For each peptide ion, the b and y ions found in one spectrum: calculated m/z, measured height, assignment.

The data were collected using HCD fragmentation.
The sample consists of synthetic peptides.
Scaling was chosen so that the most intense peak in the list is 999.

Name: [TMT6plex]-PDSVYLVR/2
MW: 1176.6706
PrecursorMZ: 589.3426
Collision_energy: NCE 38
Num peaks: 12
175.119 999 y1
274.187 60 y2
387.271 50 y3
442.250 470 b2
529.282 180 b3
550.335 60 y4
628.350 539 b4
649.403 40 y5
736.435 579 y6
791.414 689 b5
851.462 80 y7
904.498 360 b6

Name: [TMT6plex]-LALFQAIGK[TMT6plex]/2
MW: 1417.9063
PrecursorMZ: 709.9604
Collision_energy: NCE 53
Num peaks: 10
343.254 999 b1
376.276 90 y1
414.291 859 b2
433.297 190 y2
527.375 290 b3
546.381 60 y3
617.418 40 y4
674.444 100 b4
802.502 60 b5
873.540 10 b6

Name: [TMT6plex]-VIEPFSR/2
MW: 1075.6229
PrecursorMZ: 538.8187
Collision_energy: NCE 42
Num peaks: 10
175.119 579 y1
262.151 120 y2
329.239 490 b1
442.323 380 b2
506.272 779 y4
571.365 999 b3
635.315 90 y5
668.418 90 b4
748.399 220 y6
815.486 100 b5

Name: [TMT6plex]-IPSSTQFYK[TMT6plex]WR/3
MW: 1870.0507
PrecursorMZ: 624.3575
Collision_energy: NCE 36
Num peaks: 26
175.119 150 y1
343.254 460 b1
361.198 30 y2
441.263 20 y4^2
514.798 20 y5^2
527.339 40 b3
578.827 10 y6^2
614.371 70 b4
629.351 20 y7^2
672.867 30 y8^2
715.419 50 b5
716.383 60 y9^2
718.456 20 y3
755.937 80 b9^2
764.909 999 y10^2
843.477 70 b6
848.977 40 b10^2
881.519 50 y4
990.546 20 b7
1028.588 50 y5
1153.609 10 b8
1156.646 40 y6
1257.694 10 y7
1344.726 20 y8
1431.758 20 y9
1528.811 30 y10

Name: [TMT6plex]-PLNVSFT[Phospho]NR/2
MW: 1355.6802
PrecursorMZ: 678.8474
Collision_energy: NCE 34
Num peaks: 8
175.119 929 y1
289.162 999 y2
327.223 70 b1
440.307 539 b2
554.350 889 b3
653.418 989 b4
740.450 829 b5
887.519 300 b6

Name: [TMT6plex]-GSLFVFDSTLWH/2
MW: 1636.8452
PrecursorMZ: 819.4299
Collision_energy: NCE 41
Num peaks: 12
156.077 999 y1
287.192 50 b1
342.156 170 y2
374.224 150 b2
455.240 10 y3
487.308 350 b3
634.376 809 b4
733.445 569 b5
880.513 110 b6
995.540 290 b7
1082.572 100 b8
1183.620 60 b9

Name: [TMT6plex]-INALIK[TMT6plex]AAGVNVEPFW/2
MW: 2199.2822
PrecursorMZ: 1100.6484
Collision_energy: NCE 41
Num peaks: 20
205.097 539 y1
343.254 649 b1
352.166 849 y2
449.218 210 y3
457.297 649 b2
528.334 869 b3
627.421 350 b8^2
641.418 999 b4
655.932 649 b9^2
705.466 280 b10^2
754.502 500 b5
762.487 789 b11^2
812.022 90 b12^2
876.543 50 b13^2
1111.760 170 b6
1182.797 110 b7
1253.835 80 b8
1310.856 50 b9
1409.924 10 b10
1523.967 20 b11

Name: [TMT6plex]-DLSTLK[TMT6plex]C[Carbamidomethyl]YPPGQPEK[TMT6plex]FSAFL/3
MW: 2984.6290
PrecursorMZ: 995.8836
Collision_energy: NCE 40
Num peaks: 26
279.170 80 y2
345.197 999 b1
458.281 330 b2
545.313 290 b3
558.855 679 b6^2
638.870 999 b7^2
646.361 450 b4
720.402 669 b8^2
725.401 30 y11^2
759.445 280 b5
768.928 100 b9^2
773.927 150 y12^2
845.966 60 b11^2
909.995 130 b12^2
941.566 170 y6
1070.608 40 y7
1114.103 20 y15^2
1116.703 150 b6
1167.661 410 y8
1276.734 100 b7
1295.720 20 y9
1318.722 40 b17^2
1352.741 60 y10
1439.797 80 b8
1449.794 120 y11
1546.847 150 y12

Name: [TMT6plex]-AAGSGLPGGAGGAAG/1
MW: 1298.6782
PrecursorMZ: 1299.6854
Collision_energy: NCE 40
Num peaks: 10
147.076 20 y2
301.207 480 b1
372.244 280 b2
429.266 280 b3
516.298 609 b4
573.319 999 b5
614.289 40 y9
686.403 200 b6
840.478 30 b8
897.499 30 b9

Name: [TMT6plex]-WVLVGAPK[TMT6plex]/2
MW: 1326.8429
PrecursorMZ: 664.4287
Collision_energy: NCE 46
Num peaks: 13
376.276 230 y1
416.250 999 b1
473.328 999 y2
515.318 709 b2
544.366 80 y3
601.387 210 y4
628.402 430 b3
700.456 100 y5
727.470 120 b4
784.492 170 b5
813.540 40 y6
855.529 30 b6
912.608 20 y7

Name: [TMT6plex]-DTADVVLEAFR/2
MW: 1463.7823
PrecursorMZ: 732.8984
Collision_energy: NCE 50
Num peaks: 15
175.119 480 y1
322.187 60 y2
345.197 250 b1
393.224 140 y3
446.245 90 b2
517.282 80 b3
522.267 20 y4
632.309 999 b4
635.351 30 y5
731.377 310 b5
734.420 20 y6
830.446 100 b6
833.488 70 y7
943.530 10 b7
1120.600 10 y10